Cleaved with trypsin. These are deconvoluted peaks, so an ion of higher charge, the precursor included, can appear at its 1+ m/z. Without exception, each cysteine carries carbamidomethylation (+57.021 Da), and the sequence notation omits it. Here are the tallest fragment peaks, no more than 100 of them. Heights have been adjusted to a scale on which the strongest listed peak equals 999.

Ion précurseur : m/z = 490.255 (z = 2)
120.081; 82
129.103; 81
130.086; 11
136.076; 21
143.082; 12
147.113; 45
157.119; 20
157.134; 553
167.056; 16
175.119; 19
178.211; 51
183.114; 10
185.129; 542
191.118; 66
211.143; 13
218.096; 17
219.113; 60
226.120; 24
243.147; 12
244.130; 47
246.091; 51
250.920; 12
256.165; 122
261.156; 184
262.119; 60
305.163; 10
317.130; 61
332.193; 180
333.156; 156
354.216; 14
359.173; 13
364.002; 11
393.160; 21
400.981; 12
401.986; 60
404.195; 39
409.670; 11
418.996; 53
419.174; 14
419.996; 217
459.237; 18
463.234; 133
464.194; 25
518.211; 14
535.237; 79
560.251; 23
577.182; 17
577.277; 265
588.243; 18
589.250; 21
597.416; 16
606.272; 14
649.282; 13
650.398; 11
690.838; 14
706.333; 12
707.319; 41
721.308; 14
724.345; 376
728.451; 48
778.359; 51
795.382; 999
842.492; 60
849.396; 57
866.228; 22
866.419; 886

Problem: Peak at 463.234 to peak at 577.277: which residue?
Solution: A difference of 114.043 is observed; it matches asparagine (N), residue mass 114.043.

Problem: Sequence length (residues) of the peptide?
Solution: It has 9 residues.

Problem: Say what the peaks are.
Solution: 795.382 [y7]; 866.419 [y8]; 157.134 [a2]; 185.129 [b2]; 724.345 [y6]; 577.277 [y5]; 261.156 [y2]; 332.193 [y3]; 333.156 [internal-AFN]; 463.234 [y4]; 256.165 [b3]; 120.081 [imm F]; 129.103 [y1-H2O]; 191.118 [internal-AF-CO]; 317.130 [internal-NMA]; 219.113 [internal-AF]; 262.119 [internal-FN]; 849.396 [y8-NH3]; 246.091 [internal-NM]; 778.359 [y7-NH3]; 244.130 [y2-NH3]; 147.113 [y1]; 707.319 [y6-NH3]; 404.195 [internal-AAFN]; 464.194 [internal-AFNM]; 560.251 [y5-NH3]; 393.160 [internal-FNM]; 218.096 [internal-NM-CO]; 243.147 [y2-H2O]; 143.082 [internal-AA]; 130.086 [y1-NH3]

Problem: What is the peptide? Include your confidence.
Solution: IAAFNMANK
Assignment confidence: 99%